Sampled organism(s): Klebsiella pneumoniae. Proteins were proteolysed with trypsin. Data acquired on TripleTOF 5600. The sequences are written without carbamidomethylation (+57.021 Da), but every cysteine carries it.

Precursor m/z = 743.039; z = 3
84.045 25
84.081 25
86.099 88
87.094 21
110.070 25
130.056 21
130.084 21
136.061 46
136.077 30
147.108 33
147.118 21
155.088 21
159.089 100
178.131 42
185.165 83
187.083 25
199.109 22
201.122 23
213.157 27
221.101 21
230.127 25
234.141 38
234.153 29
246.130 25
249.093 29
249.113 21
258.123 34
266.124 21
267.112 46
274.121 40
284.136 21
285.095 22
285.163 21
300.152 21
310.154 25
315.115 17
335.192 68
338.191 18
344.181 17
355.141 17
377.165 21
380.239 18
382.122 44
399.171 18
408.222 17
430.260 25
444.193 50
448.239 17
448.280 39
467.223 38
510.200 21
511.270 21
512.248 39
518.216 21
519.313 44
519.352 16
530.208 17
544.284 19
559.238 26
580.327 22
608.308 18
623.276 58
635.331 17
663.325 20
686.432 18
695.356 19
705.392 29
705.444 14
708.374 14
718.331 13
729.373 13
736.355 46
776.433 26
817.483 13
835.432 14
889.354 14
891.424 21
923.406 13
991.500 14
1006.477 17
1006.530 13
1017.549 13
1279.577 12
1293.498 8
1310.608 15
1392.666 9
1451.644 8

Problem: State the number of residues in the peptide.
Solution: The peptide is 19 residues long.

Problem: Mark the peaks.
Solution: y2+ +SK 234.14, y3+ +T 335.19, y4+ +I 448.28, y5+ +A 519.31, y6+ +W 705.39, y7+ +A 776.43, y9+ +DD 1006.48, y11+ +SW 1279.58, y12+ +L 1392.67, b2+ +VL 213.16, b7+ 835.43, y1-NH3+ 130.08, y4-H2O+ 430.26, b9-H2O+ 1017.55, a2+ 185.17, E-H2O immonium 84.05, K-NH3 immonium 84.08, L/I immonium 86.10, H immonium 110.07, W immonium 159.09

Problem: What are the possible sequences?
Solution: VLIDEHQLSWDDAWAITSK
Probability: 99%

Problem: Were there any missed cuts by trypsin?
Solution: The peptide contains none.

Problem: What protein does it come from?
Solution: Alpha-1,4 glucan phosphorylase (malP_5, A0A3S4HAM0), residues 322 to 340; it is shared, with other genes numbering 6.

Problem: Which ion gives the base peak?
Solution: m/z 159.089: W immonium, the immonium ion of tryptophan.

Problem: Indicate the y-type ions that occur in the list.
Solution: y2, y3, y4, y5, y6, y7, y9, y11 and y12.